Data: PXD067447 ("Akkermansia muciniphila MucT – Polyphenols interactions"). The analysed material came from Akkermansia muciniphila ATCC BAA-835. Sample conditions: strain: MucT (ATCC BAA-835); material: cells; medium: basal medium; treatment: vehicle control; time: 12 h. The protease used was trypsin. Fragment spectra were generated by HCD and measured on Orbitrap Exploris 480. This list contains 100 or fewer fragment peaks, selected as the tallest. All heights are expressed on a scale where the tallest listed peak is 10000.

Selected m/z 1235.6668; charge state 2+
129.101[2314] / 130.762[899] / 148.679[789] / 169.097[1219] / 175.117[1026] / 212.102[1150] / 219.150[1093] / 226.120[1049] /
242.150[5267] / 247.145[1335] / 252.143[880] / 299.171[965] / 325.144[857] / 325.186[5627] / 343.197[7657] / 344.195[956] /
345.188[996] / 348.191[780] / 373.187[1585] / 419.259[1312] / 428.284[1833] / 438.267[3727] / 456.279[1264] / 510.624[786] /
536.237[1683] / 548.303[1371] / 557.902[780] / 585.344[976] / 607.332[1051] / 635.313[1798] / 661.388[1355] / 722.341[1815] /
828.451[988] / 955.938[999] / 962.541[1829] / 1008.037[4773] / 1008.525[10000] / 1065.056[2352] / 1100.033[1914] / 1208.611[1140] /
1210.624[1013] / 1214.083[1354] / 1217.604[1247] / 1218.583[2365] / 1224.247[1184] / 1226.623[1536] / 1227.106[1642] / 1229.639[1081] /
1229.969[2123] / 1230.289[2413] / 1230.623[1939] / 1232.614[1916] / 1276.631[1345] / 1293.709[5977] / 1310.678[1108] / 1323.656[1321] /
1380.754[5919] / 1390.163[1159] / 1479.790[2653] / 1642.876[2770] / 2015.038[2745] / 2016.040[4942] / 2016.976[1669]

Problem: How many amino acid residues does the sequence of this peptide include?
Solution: 23 residues long.

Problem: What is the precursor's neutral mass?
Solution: The expression (m/z − 1.00728) × 2 evaluates to 2469.319 Da.

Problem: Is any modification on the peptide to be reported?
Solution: Negative.

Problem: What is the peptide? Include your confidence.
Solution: LQTLPAGFYVSPAYSTLLEGSKK (firm, 99%)

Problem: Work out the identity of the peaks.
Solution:
419.259 y4
548.303 y5
661.388 y6
962.541 y9
1293.709 y12
1380.754 y13
1479.790 y14
1642.876 y15
2015.038 y19
1008.037 y19^2+
242.150 b2
343.197 b3
456.279 b4
828.451 b8
129.101 y1-18
325.186 b3-18
438.267 b4-18
428.284 a4
169.097 internal PA
226.120 internal PAG
373.187 internal PAGF
2016.040 y19 13C

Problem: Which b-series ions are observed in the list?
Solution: b2, b3, b4 and b8.